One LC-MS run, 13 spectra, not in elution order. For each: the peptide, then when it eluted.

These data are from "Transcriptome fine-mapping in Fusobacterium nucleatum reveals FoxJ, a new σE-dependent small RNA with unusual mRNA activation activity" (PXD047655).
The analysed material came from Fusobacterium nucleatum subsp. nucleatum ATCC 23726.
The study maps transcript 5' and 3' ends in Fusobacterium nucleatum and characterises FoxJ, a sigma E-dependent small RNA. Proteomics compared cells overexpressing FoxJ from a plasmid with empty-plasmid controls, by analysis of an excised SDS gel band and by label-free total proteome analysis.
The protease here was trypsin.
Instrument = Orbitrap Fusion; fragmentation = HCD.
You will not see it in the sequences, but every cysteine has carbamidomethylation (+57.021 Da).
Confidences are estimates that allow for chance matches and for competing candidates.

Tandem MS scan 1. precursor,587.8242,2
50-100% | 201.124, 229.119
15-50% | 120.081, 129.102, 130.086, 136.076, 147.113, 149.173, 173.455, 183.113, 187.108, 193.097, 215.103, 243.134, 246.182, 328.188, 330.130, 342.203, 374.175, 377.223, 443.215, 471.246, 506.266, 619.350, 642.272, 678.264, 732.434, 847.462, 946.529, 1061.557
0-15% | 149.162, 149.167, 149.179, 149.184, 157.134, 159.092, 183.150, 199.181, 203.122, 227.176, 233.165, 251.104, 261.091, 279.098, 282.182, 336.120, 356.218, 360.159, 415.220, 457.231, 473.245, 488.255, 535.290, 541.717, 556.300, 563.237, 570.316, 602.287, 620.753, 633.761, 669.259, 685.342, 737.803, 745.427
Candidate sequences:
#1 LDVDIIEMVK (prob. 99%)
Fragment ions: y1 +K 147.113, y2 +V 246.182, y3 +M 377.223, y4 +E 506.266, y5 +I 619.350, y6 +I 732.434, y7 +D 847.462, y8 +V 946.529, y9 +D 1061.557, b2 +LD 229.119, b3 +V 328.188, b4 +D 443.215, b5 +I 556.300, y1-H2O 129.102, y1-NH3 130.086, y4-H2O 488.255, a2 201.124, a4 415.220, int(DV-CO) 187.108, int(II-CO) 199.181, int(DV) 215.103, int(II) 227.176, int(IE) 243.134, int(EM) 261.091, int(DVD) 330.130, int(DII) 342.203, int(IIE) 356.218, int(EMV) 360.159, int(IEM) 374.175, int(DIIE) 471.246, int(IEMV) 473.245
RT (min): 105.4

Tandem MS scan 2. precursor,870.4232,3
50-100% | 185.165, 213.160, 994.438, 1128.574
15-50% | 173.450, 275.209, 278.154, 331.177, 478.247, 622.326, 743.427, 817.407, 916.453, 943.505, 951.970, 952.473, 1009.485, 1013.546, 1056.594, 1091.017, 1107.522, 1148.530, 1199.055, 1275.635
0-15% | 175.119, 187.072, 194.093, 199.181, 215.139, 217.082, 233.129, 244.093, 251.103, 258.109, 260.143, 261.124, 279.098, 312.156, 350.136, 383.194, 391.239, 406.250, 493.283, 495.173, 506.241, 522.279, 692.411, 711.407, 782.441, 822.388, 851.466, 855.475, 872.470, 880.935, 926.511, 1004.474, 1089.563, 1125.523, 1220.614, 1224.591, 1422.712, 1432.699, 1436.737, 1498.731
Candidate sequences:
#1 VLTDYDAAYVFTRDELDESMKK (prob. 99%)
Fragment ions: y2 +KK 275.209, y3 +M 406.250, y4 +S 493.283, y5 +E 622.326, y12 1498.731, y14^2+ +YV 880.935, y15^2+ +A 916.453, y16^2+ +A 951.970, y17^2+ +D 1009.485, y18^2+ +Y 1091.017, y19^2+ +D 1148.530, y20^2+ +T 1199.055, b2 +VL 213.160, a2 185.165, int(DAA) 258.109, int(YDA) 350.136, int(TDYD) 495.173, y16^2+ isotope 952.473
Apparently also in the isolation window: GTIKPDVASYGGELLLGDNGEMIMK, 3+, precursor 870.10. Ions: y2 278.154, y3 391.239, y4 522.279, b7 711.407, b8 782.441, y7 822.388, y9 994.438, b11 1089.563, y10 1107.522, y11 1220.614, b13 1275.635
RT (min): 103.1

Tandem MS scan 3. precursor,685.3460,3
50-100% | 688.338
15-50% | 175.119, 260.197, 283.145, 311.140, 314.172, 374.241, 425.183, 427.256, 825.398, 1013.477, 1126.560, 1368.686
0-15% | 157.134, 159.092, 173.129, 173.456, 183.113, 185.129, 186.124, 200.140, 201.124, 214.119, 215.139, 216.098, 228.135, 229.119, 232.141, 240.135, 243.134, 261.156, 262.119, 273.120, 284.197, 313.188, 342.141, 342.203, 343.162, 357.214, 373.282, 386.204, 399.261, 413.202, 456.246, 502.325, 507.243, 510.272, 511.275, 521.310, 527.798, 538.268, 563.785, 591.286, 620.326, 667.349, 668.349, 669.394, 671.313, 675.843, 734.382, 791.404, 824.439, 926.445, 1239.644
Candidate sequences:
#1 LSGSQNVEILSTHPSSQNR (prob. 99%)
Fragment ions: y1 +R 175.119, y5 591.286, y6 +P 688.338, y7 +H 825.398, y7^2+ 413.202, y8 +T 926.445, y9 +S 1013.477, y9^2+ 507.243, y10 +L 1126.560, y10^2+ 563.785, y11 +I 1239.644, y11^2+ 620.326, y12 +E 1368.686, y13^2+ +V 734.382, y14^2+ +N 791.404, b2 +LS 201.124, y6-NH3 671.313, y12-H2O^2+ 675.843, b2-H2O 183.113, b3-H2O 240.135, a2 173.129, int(NV-CO) 186.124, int(NV) 214.119, int(EI-CO) 215.139, int(SQ) 216.098, int(VE) 229.119, int(EI) 243.134, int(GSQ) 273.120, int(VEI) 342.203, int(NVE) 343.162, int(NVEI) 456.246
RT (min): 59.3

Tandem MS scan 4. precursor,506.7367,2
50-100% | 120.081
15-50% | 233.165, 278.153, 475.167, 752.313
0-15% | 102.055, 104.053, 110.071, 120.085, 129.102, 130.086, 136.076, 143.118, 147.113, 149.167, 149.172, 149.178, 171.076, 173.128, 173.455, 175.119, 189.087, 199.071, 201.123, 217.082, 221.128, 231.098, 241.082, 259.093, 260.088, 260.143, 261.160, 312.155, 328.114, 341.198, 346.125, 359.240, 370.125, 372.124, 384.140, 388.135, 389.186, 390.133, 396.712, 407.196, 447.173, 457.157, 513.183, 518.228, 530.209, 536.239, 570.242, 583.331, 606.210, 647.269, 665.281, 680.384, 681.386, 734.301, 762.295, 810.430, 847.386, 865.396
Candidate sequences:
#1 FLSEEEMK (prob. 99%)
Fragment ions: y1 +K 147.113, y2 +M 278.153, y3 +E 407.196, y4 +E 536.239, y5 +E 665.281, y6 +S 752.313, y7 +L 865.396, b2 +FL 261.160, y1-H2O 129.102, y1-NH3 130.086, y2-H2O 260.143, y3-H2O 389.186, y4-H2O 518.228, y5-H2O 647.269, y6-H2O 734.301, y7-H2O 847.386, a2 233.165, int(LS-CO) 173.128, int(SE-CO) 189.087, int(SE-H2O) 199.071, int(LS) 201.123, int(SE) 217.082, int(EE-CO) 231.098, int(EE-H2O) 241.082, int(EE) 259.093, int(SEE-H2O) 328.114, int(SEE) 346.125, int(EEE-H2O) 370.125, int(EEM-H2O) 372.124, int(EEE) 388.135, int(EEM) 390.133, int(SEEE) 475.167, imm(E) 102.055, imm(M) 104.053, imm(F) 120.081
RT (min): 53.9

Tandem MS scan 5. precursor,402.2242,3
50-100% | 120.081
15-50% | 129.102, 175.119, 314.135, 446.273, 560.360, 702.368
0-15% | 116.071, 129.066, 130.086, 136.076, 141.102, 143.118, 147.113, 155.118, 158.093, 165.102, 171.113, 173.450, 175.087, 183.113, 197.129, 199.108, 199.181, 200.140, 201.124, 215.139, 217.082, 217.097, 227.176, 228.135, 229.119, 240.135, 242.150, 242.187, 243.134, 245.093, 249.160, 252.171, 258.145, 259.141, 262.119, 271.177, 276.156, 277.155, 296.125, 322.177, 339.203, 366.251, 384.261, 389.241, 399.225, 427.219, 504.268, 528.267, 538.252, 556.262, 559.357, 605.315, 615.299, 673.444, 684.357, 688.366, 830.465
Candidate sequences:
#1 FNLKPTDLEK (prob. 99%)
Fragment ions: y1 +K 147.113, y2 +E 276.156, y3 +L 389.241, y4 +D 504.268, y5 +T 605.315, y6 +P 702.368, y7 +K 830.465, b2 +FN 262.119, y1-H2O 129.102, y1-NH3 130.086, y2-H2O 258.145, y6-H2O 684.357, b2-NH3 245.093, int(PTD-H2O) 296.125, int(PTD) 314.135, int(PTDL) 427.219, int(PTDLE) 556.262, imm(F) 120.081
RT (min): 66.2

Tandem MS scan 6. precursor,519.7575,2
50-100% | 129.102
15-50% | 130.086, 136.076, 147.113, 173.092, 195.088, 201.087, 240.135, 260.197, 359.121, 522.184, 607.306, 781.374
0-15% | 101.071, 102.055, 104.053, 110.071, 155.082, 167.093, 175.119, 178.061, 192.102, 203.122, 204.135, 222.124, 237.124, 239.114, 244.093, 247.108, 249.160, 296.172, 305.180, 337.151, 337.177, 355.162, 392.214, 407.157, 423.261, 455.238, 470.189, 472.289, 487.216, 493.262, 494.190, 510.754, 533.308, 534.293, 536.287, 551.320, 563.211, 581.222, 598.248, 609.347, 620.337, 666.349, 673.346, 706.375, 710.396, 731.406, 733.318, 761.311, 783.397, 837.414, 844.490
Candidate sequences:
#1 EKDDQYIK (prob. 99%)
Fragment ions: y1 +K 147.113, y2 +I 260.197, y3 +Y 423.261, y4 +Q 551.320, y5 +D 666.349, y6 +D 781.374, y7^2+ +K 455.238, y1-H2O 129.102, y1-NH3 130.086, y4-H2O 533.308, y4-NH3 534.293, b2-H2O 240.135, b3-H2O 355.162, b4-H2O 470.189, b5-H2O 598.248, b6-H2O 761.311, a1 102.055, precursor-H2O^2+ 510.754, int(DDQ) 359.121, int(DQY) 407.157, int(KDDQ) 487.216, int(DDQY) 522.184, imm(Q) 101.071, imm(Y) 136.076
Apparently also in the isolation window: AEMVNTSTGK, 2+, precursor 519.25. Ions: b2 201.087, y2 204.135, y3 305.180, y4 392.214, y5 493.262, y6 607.306, y7 706.375, b7 733.318, y8 837.414
RT (min): 30.8

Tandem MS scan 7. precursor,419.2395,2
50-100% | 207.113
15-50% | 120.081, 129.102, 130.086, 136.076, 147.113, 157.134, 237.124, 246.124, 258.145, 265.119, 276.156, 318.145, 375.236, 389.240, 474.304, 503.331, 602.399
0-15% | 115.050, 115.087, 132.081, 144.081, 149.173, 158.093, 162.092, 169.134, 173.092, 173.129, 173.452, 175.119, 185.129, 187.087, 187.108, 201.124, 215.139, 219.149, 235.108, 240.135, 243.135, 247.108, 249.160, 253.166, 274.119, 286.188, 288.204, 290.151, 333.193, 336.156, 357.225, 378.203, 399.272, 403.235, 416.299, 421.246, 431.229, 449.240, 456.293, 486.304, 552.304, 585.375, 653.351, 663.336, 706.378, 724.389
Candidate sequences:
#1 IATYIEK (prob. 98%)
Fragment ions: y1 +K 147.113, y2 +E 276.156, y3 +I 389.240, y4 +Y 552.304, y5 +T 653.351, y6 +A 724.389, b2 +IA 185.129, b4 +TY 449.240, y1-H2O 129.102, y1-NH3 130.086, y2-H2O 258.145, y6-H2O 706.378, b4-H2O 431.229, a2 157.134, a4 421.246, int(ATY-H2O) 318.145, int(ATY) 336.156, int(TYI) 378.203, imm(Y) 136.076
RT (min): 45.6

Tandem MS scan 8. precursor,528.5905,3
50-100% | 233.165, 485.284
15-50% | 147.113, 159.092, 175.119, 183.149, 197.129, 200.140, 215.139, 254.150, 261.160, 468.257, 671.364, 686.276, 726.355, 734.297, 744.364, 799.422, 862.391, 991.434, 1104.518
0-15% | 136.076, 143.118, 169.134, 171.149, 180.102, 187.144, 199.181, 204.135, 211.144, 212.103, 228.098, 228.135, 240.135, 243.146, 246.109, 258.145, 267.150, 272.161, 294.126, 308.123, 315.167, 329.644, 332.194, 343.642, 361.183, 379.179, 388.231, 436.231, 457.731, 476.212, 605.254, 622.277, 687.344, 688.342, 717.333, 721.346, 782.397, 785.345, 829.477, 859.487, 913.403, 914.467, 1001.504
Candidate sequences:
#1 LM[Oxidation]GHCAVQWPNVR (prob. 99%)
Fragment ions: y1 +R 175.119, y3 +NV 388.231, y4 +P 485.284, y4^2+ 243.146, y5 +W 671.364, y6 +Q 799.422, b5^2+ 308.123, b6 +A 686.276, b6^2+ 343.642, b7 +V 785.345, b8 +Q 913.403, y4-NH3 468.257, y6-NH3 782.397, b2-CH4SO 197.129, b3-CH4SO 254.150, b6-CH4SO 622.277, b7-CH4SO 721.346, imm(W) 159.092
RT (min): 67.0

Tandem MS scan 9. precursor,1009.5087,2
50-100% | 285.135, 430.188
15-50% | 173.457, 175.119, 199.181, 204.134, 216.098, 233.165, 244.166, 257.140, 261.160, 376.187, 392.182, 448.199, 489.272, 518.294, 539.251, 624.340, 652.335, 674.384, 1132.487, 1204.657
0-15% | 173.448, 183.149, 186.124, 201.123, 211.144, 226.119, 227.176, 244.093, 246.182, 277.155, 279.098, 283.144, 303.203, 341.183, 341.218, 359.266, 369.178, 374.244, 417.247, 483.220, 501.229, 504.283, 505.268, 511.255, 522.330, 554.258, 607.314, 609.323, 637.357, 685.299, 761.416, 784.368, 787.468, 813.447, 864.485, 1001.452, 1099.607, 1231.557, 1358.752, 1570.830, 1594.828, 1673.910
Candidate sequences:
#1 HFYPDGVNAMVIGVTNVGK (prob. 99%)
Fragment ions: y2 +GK 204.134, y3 +V 303.203, y4 +N 417.247, y5 +T 518.294, y7 +GV 674.384, y8 +I 787.468, y14 1358.752, y16 +PD 1570.830, b2 +HF 285.135, b3 +Y 448.199, b9 1001.452, b9^2+ 501.229, b10 +M 1132.487, b11 +V 1231.557, y2-H2O 186.124, b3-H2O 430.188, a2 257.140, int(PDGV) 369.178, int(PDGVN) 483.220, int(PDGVNA) 554.258
RT (min): 96.6

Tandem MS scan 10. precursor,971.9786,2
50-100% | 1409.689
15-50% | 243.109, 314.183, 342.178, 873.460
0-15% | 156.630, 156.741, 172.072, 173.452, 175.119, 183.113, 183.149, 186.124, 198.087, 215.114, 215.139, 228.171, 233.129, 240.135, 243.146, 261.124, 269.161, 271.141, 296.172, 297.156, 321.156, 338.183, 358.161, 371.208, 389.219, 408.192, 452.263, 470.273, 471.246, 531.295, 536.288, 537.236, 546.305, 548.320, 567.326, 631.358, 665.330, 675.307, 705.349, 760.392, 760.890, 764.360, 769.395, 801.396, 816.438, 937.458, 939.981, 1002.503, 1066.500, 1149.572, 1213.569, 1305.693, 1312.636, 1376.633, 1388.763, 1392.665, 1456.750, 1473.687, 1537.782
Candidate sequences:
#1 AGGGVKPYFEGGQM[Oxidation]PIYR (prob. 99%)
Fragment ions: y1 +R 175.119, y2 +Y 338.183, y4 +PI 548.320, y8 937.458, y9 +E 1066.500, y10 +F 1213.569, y11 +Y 1376.633, y12 +P 1473.687, y13^2+ +K 801.396, b4 243.109, b5 +V 342.178, b6 +K 470.273, b7 +P 567.326, y2-NH3 321.156, y4-NH3 531.295, y5-CH4SO 631.358, y7-CH4SO 816.438, y8-CH4SO 873.460, y9-CH4SO 1002.503, y10-CH4SO 1149.572, y11-CH4SO 1312.636, y12-CH4SO 1409.689, y13-CH4SO 1537.782, y13-CH4SO^2+ 769.395, b6-H2O 452.263, a4 215.114, a5 314.183, precursor-CH4SO^2+ 939.981, int(GGG) 172.072, int(GGGV) 271.141, int(KPY) 389.219, int(PYF) 408.192, int(KPYF) 536.288, int(PYFE) 537.236
RT (min): 67.8

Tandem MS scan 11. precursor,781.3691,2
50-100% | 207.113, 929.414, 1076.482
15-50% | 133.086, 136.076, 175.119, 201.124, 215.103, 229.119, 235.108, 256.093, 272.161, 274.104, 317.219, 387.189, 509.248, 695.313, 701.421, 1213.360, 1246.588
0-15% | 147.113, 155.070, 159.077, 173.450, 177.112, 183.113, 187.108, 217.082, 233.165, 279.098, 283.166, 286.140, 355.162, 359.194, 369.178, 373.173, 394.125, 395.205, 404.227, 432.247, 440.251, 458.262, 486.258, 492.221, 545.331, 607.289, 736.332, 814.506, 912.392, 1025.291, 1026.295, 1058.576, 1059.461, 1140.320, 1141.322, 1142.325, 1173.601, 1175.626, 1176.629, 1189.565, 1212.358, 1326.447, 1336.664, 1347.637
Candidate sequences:
#1 VDTGLFFSGENGYR (prob. 99%)
Fragment ions: y1 +R 175.119, y3 +GY 395.205, y4 +N 509.248, y6 +GE 695.313, y8 +FS 929.414, y9 +F 1076.482, y10 +L 1189.565, y11 +G 1246.588, y12 +T 1347.637, b2 +VD 215.103, b4 +TG 373.173, b5 +L 486.258, y4-NH3 492.221, y8-NH3 912.392, y9-NH3 1059.461, b4-H2O 355.162, a2 187.108, a5 458.262, int(TG) 159.077, int(FS-CO) 207.113, int(DT) 217.082, int(FS) 235.108, int(DTG-H2O) 256.093, int(TGL) 272.161, int(DTG) 274.104, int(DTGL) 387.189, imm(Y) 136.076
RT (min): 90.4

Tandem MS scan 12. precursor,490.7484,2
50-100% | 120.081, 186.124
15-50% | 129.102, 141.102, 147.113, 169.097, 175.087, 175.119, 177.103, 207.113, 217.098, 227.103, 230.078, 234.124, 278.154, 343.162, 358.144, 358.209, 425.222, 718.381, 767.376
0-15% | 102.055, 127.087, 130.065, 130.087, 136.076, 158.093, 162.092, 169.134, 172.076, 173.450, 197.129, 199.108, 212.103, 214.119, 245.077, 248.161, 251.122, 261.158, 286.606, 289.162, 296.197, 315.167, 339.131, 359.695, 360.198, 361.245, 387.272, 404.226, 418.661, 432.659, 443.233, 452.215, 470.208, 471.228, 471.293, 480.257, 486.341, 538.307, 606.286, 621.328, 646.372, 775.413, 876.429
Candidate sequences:
#1 NVNDLFMK (prob. 99%)
Fragment ions: y1 +K 147.113, y2 +M 278.154, y3 +F 425.222, y4 +L 538.307, y6 +ND 767.376, b2 +NV 214.119, y1-H2O 129.102, y1-NH3 130.087, a2 186.124, int(NDL) 343.162, imm(F) 120.081
RT (min): 74.4

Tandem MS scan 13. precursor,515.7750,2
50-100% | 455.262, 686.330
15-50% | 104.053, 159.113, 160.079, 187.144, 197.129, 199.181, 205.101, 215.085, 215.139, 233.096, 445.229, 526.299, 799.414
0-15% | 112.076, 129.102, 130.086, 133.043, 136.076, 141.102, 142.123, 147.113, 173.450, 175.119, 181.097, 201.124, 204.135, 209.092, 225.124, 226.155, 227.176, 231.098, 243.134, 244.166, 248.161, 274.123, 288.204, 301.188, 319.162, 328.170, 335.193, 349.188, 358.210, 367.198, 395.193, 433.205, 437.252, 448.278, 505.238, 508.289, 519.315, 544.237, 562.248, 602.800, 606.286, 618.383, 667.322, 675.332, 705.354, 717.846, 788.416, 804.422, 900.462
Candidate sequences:
#1 ELLIENDGK (prob. 99%)
Fragment ions: y1 +K 147.113, y2 +G 204.135, y3 +D 319.162, y4 +N 433.205, y5 +E 562.248, y6 +I 675.332, y7 +L 788.416, b2 +EL 243.134, y1-H2O 129.102, y1-NH3 130.086, y5-H2O 544.237, b2-H2O 225.124, a2 215.139
RT (min): 55.9